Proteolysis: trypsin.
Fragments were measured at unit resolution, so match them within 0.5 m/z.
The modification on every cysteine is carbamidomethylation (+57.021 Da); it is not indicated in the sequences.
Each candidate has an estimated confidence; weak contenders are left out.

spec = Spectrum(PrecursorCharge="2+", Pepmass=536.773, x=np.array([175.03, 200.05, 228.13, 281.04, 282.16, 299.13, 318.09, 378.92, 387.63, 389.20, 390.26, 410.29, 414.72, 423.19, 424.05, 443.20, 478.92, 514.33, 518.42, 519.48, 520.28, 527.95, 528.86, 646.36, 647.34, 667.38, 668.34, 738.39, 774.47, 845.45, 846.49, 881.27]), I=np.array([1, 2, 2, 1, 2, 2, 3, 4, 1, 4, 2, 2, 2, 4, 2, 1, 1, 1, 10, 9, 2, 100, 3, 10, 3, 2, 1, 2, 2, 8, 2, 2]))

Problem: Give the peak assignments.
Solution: 318.09 is y2, 389.20 is y3, 518.42 is y4, 646.36 is y5, 845.45 is y7, 423.19 is y7++, 378.92 is y6-H2O++, 410.29 is b4-NH3, 667.38 is b6-NH3, 527.95 is parent-H2O++, 390.26 is y3 iso1, 647.34 is y5 iso1, 668.34 is b6-NH3 iso1, 846.49 is y7 iso1

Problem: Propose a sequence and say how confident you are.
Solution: QVAQQEAE[+14.0157]R (strong, 90%)